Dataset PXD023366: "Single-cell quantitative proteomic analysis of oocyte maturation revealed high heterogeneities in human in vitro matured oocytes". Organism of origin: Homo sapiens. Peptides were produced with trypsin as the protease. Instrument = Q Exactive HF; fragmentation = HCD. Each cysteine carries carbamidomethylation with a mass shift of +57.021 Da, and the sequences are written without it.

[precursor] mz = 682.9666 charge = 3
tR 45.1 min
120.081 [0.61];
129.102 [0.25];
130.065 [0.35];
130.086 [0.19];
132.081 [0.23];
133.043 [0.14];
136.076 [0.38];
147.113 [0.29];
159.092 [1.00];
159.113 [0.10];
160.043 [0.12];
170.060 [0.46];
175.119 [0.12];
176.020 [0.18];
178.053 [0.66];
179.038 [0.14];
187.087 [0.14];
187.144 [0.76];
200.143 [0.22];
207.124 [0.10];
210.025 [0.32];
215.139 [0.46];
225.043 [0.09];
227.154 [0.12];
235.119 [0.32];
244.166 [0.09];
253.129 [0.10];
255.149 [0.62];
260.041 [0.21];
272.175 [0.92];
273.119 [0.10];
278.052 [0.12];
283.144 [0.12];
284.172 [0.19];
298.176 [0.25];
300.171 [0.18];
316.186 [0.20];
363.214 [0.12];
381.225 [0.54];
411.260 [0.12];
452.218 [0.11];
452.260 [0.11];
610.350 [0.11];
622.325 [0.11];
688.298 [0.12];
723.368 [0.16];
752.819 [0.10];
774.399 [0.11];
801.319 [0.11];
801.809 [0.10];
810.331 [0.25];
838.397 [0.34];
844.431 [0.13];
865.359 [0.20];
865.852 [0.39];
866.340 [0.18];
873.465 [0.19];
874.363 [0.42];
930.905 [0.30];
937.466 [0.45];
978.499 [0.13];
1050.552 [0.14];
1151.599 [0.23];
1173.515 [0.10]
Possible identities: unassigned
Precursor neutral mass: 2045.878 Da